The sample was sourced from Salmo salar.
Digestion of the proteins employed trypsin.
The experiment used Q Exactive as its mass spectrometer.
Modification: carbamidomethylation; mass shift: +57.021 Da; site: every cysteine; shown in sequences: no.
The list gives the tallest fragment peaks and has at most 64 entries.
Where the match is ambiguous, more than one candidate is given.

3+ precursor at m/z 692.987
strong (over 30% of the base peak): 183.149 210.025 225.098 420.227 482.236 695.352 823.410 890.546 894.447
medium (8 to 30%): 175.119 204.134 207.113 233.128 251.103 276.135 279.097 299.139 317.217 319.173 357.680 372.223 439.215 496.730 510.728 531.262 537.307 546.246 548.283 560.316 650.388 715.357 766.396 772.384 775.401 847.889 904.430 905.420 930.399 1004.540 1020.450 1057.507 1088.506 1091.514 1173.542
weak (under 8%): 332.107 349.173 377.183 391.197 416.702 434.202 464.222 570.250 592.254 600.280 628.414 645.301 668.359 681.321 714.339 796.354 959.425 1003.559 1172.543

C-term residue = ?
K (lysine).

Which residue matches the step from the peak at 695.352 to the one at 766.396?
They sit 71.044 apart, and that matches alanine (A) (residue mass 71.037).

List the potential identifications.
SHKEPYYDYAGAFQCLK (0.99)

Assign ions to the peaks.
225.098 = b2, 251.103 = internal YD-CO, 276.135 = internal FQ, 279.097 = internal YD, 420.227 = y3, 439.215 = y8-NH3²⁺, 464.222 = b4-H2O, 482.236 = b4, 510.728 = b8²⁺, 531.262 = y4-NH3, 548.283 = y4, 592.254 = b9²⁺, 695.352 = y5, 766.396 = y6, 823.410 = y7, 894.447 = y8, 905.420 = b7, 1020.450 = b8, 1057.507 = y9, 1172.543 = y10